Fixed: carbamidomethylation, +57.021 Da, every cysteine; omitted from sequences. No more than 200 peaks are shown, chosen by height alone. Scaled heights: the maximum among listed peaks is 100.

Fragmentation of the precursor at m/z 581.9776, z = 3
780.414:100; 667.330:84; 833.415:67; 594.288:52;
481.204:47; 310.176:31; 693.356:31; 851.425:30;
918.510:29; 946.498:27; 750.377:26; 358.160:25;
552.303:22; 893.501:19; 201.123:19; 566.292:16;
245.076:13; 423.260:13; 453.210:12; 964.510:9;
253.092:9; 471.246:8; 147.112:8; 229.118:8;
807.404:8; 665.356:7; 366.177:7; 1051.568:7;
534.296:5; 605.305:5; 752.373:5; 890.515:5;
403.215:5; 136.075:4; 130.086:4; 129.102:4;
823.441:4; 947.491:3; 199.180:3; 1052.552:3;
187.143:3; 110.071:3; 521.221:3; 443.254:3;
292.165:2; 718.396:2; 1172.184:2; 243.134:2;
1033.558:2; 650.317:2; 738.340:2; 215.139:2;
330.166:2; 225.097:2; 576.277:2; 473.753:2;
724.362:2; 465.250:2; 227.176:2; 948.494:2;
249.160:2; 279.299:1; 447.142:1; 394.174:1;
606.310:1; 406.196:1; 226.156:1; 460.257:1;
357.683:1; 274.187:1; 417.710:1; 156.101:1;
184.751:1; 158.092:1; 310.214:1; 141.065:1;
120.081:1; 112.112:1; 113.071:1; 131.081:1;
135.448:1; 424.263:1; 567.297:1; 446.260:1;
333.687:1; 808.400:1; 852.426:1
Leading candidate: DIDHIVGTLLDELYK, 98%
Mods: none
Elemental formula: C79H126N18O26
Theoretical neutral mass: 1742.9091 Da
Mass error: +1.1 ppm
Stretches of unproven order: D1-I2, D3-H4
Ions assigned:
- 110.07: imm. H
- 129.10: y1-H2O
- 130.09: y1-NH3
- 136.08: imm. Y
- 147.11: y1
- 187.14: TL-CO internal
- 199.18: LL-CO internal
- 201.12: a2
- 215.14: TL internal
- 225.10: DH-CO internal
- 227.18: LL internal
- 229.12: b2
- 243.13: EL internal
- 245.08: DE internal
- 253.09: DH internal
- 292.17: y2-H2O
- 310.18: y2
- 358.16: LDE internal
- 366.18: IDH internal
- 406.20: ELY internal
- 423.26: y3
- 424.26: y3 13C
- 453.21: a4
- 471.25: LLDE internal
- 473.75: b9-H2O^2
- 481.20: b4
- 521.22: DELY internal
- 534.30: y4-H2O
- 552.30: y4
- 566.29: a5
- 567.30: a5 13C
- 576.28: b5-H2O
- 594.29: b5
- 667.33: y5
- 693.36: b6
- 750.38: b7
- 780.41: y6
- 833.42: b8-H2O
- 851.43: b8
- 852.43: b8 13C
- 893.50: y7
- 946.50: b9-H2O
- 964.51: b9
- 1033.56: y9-H2O
- 1051.57: y9

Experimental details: Material from Staphylococcus aureus was analysed. The protein sample was treated with trypsin for digestion. Data were collected on Orbitrap Fusion Lumos.